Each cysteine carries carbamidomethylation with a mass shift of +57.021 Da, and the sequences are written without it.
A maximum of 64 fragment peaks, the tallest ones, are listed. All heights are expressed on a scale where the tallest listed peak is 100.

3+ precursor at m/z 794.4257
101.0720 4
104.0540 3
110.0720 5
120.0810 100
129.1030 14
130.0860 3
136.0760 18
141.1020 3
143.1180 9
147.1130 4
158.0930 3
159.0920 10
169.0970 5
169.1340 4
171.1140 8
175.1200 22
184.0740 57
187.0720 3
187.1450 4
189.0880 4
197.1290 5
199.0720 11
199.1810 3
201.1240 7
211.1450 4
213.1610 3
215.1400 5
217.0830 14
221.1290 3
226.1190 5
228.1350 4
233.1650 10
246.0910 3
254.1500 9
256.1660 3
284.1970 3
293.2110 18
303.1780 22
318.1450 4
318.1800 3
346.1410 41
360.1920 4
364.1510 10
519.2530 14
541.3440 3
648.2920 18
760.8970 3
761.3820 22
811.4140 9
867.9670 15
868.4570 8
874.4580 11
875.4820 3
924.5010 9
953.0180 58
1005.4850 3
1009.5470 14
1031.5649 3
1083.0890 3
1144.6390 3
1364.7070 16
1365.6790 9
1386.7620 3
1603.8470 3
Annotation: {"y1 +R": 175.1200, "y2 +Q": 303.1780, "y4 +SE": 519.2530, "y5 +E": 648.2920, "y6 +L": 761.3820, "y7 +I": 874.4580, "y8 +M": 1005.4850, "y11 +PVY": 1364.7070, "y12^2 +R": 760.8970, "y13^2 +T": 811.4140, "y14^2 +L": 867.9670, "y15^2 +L": 924.5010, "y16^2 +G": 953.0180, "y17^2 +I": 1009.5470, "y18^2 +F": 1083.0890, "b2 +DT": 217.0830, "b3 +F": 364.1510, "y1-17": 158.0930, "b2-18": 199.0720, "b3-18": 346.1410, "b14-17": 1603.8470, "a2": 189.0880, "int IG-28": 143.1180, "int PV-28": 169.1340, "int IG": 171.1140, "int LT-28": 187.1450, "int PV": 197.1290, "int LT": 215.1400, "int IGL": 284.1970, "int FIG": 318.1800, "int PVY": 360.1920, "imm(Q)": 101.0720, "imm(M)": 104.0540, "imm(F)": 120.0810, "imm(Y)": 136.0760}
Sequence: DTFIGLLTRPVYMILESEQR (very strong, 99%)
Modified residues: none
Elemental formula: C107H173N27O32S
Source protein: Condensin complex subunit 1 (NCU09297, Q7S1I4)
Position in protein: 202-221
Protein's organism: Neurospora crassa
Residues the ladder does not order: D1-T2, P10-Y12, S17-E18

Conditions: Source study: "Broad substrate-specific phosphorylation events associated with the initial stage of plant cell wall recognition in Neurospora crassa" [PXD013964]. Material from Neurospora crassa was analysed. The sample: strain: FGSC 2489; genotype: wild type; medium: Vogel's salts, pre-grown on 2% sucrose; treatment: D-xylose; dose: 2 mM; time: 2 minute. Protease for the digest: trypsin. Data acquired on Q Exactive.